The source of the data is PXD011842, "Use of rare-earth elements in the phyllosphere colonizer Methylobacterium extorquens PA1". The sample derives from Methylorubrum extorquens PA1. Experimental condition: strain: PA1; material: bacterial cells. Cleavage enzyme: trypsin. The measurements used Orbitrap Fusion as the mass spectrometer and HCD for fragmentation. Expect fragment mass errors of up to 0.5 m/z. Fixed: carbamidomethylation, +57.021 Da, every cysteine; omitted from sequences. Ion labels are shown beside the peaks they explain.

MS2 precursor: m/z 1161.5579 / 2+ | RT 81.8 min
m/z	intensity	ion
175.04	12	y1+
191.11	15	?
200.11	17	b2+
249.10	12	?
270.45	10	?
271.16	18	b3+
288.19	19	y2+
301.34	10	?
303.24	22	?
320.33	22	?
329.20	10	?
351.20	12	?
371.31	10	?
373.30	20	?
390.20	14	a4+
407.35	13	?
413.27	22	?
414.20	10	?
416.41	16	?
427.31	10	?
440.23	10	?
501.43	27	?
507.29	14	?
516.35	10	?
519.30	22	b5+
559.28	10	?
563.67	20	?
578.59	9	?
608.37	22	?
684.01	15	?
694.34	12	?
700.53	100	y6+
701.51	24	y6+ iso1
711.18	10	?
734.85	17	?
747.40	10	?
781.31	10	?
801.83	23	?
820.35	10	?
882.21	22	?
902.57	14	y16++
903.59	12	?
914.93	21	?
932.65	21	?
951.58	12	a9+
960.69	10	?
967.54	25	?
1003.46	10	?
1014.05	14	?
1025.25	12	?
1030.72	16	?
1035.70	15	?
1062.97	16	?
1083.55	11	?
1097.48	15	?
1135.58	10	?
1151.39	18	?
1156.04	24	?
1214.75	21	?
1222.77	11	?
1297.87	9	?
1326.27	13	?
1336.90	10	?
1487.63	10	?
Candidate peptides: {"AQAFTPEYAAEICGIPAEDIR": "fairly high, 90%"}
Modifications: only the fixed ones; Share of listed intensity explained: 24%; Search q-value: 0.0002; Observed mass: 2321.101 Da